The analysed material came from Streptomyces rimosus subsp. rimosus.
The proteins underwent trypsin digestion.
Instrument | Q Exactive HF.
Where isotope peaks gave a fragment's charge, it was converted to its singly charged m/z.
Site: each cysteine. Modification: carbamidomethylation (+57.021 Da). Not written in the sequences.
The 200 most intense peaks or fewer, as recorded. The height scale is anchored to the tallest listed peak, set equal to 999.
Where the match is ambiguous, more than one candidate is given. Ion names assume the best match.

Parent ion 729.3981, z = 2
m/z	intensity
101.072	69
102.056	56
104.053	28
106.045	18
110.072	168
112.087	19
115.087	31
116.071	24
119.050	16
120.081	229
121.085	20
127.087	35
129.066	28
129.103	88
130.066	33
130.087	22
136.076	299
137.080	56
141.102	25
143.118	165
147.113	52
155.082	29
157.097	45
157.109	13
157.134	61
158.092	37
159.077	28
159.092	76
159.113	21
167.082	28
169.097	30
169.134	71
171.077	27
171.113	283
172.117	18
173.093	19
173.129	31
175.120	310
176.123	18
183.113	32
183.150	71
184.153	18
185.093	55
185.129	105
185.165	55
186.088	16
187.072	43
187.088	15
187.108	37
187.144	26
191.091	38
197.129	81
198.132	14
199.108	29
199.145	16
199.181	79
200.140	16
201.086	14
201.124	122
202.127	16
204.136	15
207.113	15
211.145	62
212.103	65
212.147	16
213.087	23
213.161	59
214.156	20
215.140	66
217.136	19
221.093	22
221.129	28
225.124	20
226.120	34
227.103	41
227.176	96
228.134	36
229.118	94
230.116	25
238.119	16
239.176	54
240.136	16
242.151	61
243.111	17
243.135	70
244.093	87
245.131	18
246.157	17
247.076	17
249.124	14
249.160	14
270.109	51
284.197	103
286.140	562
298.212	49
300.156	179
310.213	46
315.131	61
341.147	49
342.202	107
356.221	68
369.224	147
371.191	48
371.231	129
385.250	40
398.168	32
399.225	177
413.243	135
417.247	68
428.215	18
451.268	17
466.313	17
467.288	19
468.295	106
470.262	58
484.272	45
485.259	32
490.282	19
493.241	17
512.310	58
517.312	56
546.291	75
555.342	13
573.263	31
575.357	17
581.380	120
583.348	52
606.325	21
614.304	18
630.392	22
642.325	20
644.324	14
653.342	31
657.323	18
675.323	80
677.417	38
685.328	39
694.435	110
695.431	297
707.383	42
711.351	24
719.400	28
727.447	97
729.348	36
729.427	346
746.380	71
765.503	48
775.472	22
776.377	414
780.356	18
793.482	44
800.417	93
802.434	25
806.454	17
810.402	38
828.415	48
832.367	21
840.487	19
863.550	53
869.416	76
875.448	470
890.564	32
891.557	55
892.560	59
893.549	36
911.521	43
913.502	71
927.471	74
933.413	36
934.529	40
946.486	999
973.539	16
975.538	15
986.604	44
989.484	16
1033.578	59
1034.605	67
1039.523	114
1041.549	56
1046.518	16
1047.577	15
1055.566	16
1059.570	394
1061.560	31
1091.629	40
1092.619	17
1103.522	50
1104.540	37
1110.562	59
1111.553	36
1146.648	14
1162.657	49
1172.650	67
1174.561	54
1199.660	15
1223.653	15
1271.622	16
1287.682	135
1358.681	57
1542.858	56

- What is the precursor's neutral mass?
  1456.782 Da. Working: subtract the proton mass 1.00728 from the m/z, then multiply by 2.

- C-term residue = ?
  The residue is arginine (R).

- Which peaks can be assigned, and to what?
  175.12 → y1 +R
417.25 → y3 +LE
546.29 → y4 +E
776.38 → y6 +TE
875.45 → y7 +V
946.49 → y8 +A
1059.57 → y9 +L
1172.65 → y10 +L
1287.68 → y11 +D
171.11 → b2 +VA
286.14 → b3 +D
399.23 → b4 +L
512.31 → b5 +L
583.35 → b6 +A
1041.55 → b10
157.11 → y1-18
158.09 → y1-17
657.32 → y5-18
143.12 → a2
371.23 → a4
157.13 → int(LA-28)
159.08 → int(AD-28)
173.13 → int(VT-28)
183.11 → int(VT-18)
185.13 → int(LA)
187.07 → int(AD)
199.18 → int(LL-28)
201.12 → int(VT)
215.14 → int(EL-28)
225.12 → int(EL-18)
227.18 → int(LL)
229.12 → int(DL)
243.14 → int(EL)
284.20 → int(LAV)
298.21 → int(LLA)
300.16 → int(ADL)
342.20 → int(DLL)
413.24 → int(ADLL)
102.06 → Imm-E
112.09 → Imm-R-17
172.12 → b2 13C
176.12 → y1 13C
202.13 → int(VT) 13C

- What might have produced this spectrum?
  VADLLAVTEELER
Confidence: secure

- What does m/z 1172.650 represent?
  It is y10 at m/z 1172.650: the last 10 residues (LLAVTEELER), charge 1+.